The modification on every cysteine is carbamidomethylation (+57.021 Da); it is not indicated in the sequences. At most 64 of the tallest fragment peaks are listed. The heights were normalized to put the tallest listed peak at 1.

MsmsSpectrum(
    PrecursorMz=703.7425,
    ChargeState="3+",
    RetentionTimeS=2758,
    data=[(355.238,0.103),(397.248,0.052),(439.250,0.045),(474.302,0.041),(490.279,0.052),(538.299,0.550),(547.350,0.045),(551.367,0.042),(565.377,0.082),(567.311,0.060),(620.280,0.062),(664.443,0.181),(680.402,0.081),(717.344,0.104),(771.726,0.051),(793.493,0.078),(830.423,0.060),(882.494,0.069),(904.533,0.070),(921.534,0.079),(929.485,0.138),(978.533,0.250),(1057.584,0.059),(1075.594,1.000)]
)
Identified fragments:
y(4): 474.302
y(8): 978.533
y(9): 1075.594
y(9)(2+): 538.299
b(3): 355.238
b(5): 565.377
b(6): 664.443
b(7): 793.493
b(8): 921.534
y(9)-H2O: 1057.584
b(8)-NH3: 904.533
internal PLYMD: 620.280
internal PLVEQL: 680.402
Top candidate: QILPLVEQLPPLYMDLVK - 90%
Calculated monoisotopic mass: 2108.1955 Da
Intensity explained: 79%
Cleavages seen: 8 of 17
Neutral mass: 2108.206 Da
Order not fixed by the main ion series: Q1-L3, P4-L5, P11-M14, D15-K18

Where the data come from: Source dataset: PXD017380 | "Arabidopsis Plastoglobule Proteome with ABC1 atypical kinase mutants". The sample under study is from Arabidopsis thaliana. Recorded for this sample: strain: Col-0; time: 2.5 weeks growth; medium: soil, 16 hour photoperiod. Proteolysis was carried out with trypsin. The instrument in this experiment was Q Exactive.